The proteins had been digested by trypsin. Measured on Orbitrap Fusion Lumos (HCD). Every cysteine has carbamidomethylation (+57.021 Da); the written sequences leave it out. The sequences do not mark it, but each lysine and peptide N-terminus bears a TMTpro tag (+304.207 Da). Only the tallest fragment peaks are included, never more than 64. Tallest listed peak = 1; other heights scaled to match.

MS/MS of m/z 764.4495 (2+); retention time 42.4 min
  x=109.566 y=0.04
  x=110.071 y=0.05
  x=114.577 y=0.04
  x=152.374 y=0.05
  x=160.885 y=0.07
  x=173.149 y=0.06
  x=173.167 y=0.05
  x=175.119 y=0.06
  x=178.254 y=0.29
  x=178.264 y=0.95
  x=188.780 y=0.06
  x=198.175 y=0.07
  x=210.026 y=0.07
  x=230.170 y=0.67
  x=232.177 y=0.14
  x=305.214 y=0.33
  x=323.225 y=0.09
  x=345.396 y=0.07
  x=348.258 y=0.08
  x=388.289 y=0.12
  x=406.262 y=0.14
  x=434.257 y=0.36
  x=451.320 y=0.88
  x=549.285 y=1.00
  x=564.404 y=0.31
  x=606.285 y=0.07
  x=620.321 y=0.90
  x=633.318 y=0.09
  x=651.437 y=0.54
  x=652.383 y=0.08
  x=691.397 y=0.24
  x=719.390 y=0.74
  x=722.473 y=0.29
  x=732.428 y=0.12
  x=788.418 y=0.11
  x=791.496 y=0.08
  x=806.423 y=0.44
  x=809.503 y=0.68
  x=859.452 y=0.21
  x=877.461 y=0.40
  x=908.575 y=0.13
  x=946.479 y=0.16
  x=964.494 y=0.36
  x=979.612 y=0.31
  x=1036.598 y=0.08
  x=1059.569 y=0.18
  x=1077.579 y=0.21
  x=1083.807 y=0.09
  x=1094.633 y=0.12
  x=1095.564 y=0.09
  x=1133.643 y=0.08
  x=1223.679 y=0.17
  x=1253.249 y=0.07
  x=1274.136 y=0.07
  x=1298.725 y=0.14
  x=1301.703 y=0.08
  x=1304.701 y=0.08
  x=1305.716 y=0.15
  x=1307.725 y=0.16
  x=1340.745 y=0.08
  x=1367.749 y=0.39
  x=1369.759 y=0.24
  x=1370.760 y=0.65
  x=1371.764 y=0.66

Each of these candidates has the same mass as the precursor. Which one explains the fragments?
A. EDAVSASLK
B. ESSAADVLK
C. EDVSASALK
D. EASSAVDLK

A fits best.

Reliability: 99%
Labelled peaks: 305.21 cleaved tag; 406.26 a_1; 434.26 b_1; 451.32 y_1; 549.29 b_2; 564.40 y_2; 620.32 b_3; 651.44 y_3; 691.40 a_4; 719.39 b_4; 722.47 y_4; 788.42 b_5-H2O; 791.50 y_5-H2O; 806.42 b_5; 809.50 y_5; 859.45 b_6-H2O; 877.46 b_6; 908.58 y_6; 946.48 b_7-H2O; 964.49 b_7; 979.61 y_7; 1059.57 b_8-H2O; 1077.58 b_8; 1094.63 y_8